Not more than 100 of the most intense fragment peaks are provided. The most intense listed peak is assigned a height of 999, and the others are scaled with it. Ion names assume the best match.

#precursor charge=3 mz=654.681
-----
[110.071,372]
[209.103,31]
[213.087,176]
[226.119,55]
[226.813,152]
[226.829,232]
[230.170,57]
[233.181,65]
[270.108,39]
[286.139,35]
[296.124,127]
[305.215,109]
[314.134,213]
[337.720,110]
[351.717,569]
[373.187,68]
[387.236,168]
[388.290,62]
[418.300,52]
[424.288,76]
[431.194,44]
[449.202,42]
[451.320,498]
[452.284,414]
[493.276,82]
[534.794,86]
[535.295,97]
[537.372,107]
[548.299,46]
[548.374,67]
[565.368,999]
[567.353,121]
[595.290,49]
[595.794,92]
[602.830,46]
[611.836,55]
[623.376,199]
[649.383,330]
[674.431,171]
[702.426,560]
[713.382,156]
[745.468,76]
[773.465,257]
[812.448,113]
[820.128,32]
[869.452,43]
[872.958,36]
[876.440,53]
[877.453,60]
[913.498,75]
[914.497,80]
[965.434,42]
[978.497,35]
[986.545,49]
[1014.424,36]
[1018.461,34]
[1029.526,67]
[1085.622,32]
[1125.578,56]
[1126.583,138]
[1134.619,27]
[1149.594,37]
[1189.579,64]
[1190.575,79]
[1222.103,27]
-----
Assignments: b_2 (565.368), b_3++ (351.717), b_3 (702.426), y_1 (451.320), b_1 (452.284), Imm-H (110.071), y_3-CH4SO (649.383), b_4 (773.465), internal-PDT (314.134), internal-PD (213.087), a_3 (674.431), b_4++ (387.236), y_3 (713.382), internal-PDT-H2O (296.124), y_4-CH4SO (812.448), intact tag (305.215), a_2 (537.372), b_7-H2O++ isotope (535.295), b_7-H2O++ (534.794), b_6++ (493.276), y_5-CH4SO isotope (914.497), y_7 isotope (1190.575), a_1 (424.288), a_4 (745.468), y_5-CH4SO (913.498), y_7 (1189.579), y_7-CH4SO (1125.578), y_4 (876.440), y_7++ (595.290), internal-HA (209.103)
Match: [+304.2071]-FLHAPDTYM[+15.9949]DK[+304.2071]
Confidence: 99%
Other candidates: -
PTMs: a TMTpro tag on the N-terminus, oxidation on M9 and a TMTpro tag on K11
Elemental formula: C77[13C]14H138N16[15N]4O25S
Intensity explained: 73%
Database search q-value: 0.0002
From protein: Fructose-1,6-bisphosphatase (glpX, Q6MLT6)
Organism: Bdellovibrio bacteriovorus
Neutral mass: 1961.021 Da

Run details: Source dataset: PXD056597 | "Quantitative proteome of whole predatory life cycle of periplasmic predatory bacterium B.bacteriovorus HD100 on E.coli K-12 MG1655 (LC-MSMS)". Sample species: Bdellovibrio bacteriovorus HD100. The sample: strain: HD100 and K-12 MG1655; material: cell pellet; genotype: wild type; medium: Ca/HEPES buffer. Enzyme: trypsin. Data acquired on Orbitrap Fusion Lumos.